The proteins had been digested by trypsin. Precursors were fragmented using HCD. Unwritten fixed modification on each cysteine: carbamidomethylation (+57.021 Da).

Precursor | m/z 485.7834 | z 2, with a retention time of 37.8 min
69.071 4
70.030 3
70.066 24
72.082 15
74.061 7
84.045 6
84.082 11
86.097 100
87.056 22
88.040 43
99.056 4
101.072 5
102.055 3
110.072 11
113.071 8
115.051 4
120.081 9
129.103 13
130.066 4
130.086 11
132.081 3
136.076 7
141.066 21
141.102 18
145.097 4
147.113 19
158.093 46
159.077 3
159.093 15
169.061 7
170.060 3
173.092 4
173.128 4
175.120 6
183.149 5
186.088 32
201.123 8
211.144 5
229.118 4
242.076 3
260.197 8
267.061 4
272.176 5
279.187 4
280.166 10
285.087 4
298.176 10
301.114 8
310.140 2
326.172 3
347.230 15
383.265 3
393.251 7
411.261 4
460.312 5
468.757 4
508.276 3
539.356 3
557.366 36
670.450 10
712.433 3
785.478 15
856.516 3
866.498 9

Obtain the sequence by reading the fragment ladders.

A precursor at m/z 485.7834 with charge 2+ means a neutral mass of 969.552 Da.

The y series goes from the C-terminus, and its starting value is water plus a proton (19.018):
y1 147.113: +128.095 = K
y2 260.197: +113.084 = L/I
y3 347.230: +87.033 = S
y4 460.312: +113.082 = L/I
y5 557.366: +97.054 = P
y6 670.450: +113.084 = L/I
y7 785.478: +115.028 = D
y8 856.516: +71.038 = A
Remainder from the last y ion to MH+: 114.04 = N

b series, read from the N-terminus, starting from a proton (1.007):
b2 186.088: +185.081 = tentatively A + N, or G + Q, order unknown
b3 301.114: +115.026 = D

The matched peptide is NADLPLSIK, calculated mass 969.549 Da. These steps cannot tell L from I.

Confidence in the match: very high
Assignments: {"P immonium": 70.066, "K-17 immonium": 84.082, "L/I immonium": 86.097, "a1": 87.056, "D immonium": 88.040, "y1-18": 129.103, "y1-17": 130.086, "y1": 147.113, "a2": 158.093, "b2-17": 169.061, "internal-LS-28": 173.128, "internal-LP-28": 183.149, "b2": 186.088, "internal-LS": 201.123, "internal-LP": 211.144, "internal-DL": 229.118, "y2": 260.197, "y5^2": 279.187, "internal-PLS-18": 280.166, "internal-PLS": 298.176, "b3": 301.114, "internal-DLP": 326.172, "y3": 347.230, "internal-LPLS": 411.261, "y4": 460.312, "y5-18": 539.356, "y5": 557.366, "y6": 670.450, "y7": 785.478, "y8": 856.516}